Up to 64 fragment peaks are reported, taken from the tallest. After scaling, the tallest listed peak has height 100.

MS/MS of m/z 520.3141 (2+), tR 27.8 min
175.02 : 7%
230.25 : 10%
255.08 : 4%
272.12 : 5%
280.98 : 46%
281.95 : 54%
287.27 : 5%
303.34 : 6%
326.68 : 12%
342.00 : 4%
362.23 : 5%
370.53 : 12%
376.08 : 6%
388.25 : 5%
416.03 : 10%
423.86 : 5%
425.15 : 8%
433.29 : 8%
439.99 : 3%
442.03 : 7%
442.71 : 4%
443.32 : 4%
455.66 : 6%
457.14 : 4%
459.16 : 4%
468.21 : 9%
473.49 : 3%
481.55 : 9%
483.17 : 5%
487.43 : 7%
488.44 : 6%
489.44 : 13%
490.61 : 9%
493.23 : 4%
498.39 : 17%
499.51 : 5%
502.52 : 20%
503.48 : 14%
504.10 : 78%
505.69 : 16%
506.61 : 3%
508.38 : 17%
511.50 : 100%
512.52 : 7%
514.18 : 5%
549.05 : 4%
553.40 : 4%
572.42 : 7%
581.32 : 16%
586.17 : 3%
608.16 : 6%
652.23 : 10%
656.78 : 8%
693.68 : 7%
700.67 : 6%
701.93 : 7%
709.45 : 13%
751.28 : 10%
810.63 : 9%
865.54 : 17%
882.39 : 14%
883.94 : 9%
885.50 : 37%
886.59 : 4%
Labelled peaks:
mz,ion
175.02,y1 +R
388.25,y3 +VN
459.16,y4 +A
230.25,y4++
572.42,y5 +L
709.45,y6 +H
468.21,b2 +[TMT6plex]-TH
581.32,b3 +L
652.23,b4 +A
326.68,b4++
751.28,b5 +V
865.54,b6 +N
272.12,y2-NH3
553.40,a3
511.50,prec-H2O++
Candidate: [TMT6plex]-THLAVNR
Probability correct: 0.95
Calculated mass: 1038.6137 Da; Error: -0.1 ppm; Intensity explained: 29%; Bonds covered: 6 of 6; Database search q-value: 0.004; Taxon: Homo sapiens; Neutral mass: 1038.614 Da; Specificity: one end was not made by the enzyme

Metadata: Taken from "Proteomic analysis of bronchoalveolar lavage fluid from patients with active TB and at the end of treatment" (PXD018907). Origin (species): Homo sapiens. Sample details: material: bronchoalveolar lavage fluid supernatant; mixed groups: active TB pretreatment and end of treatment in one TMT set; extract: albumin and IgG depleted, C18 StageTip fractionated peptides; fraction: fraction 4. The proteins underwent trypsin digestion. The spectra come from Orbitrap Fusion Lumos, and fragmentation was by CID. The fragment scans are low resolution (about ±0.5 m/z).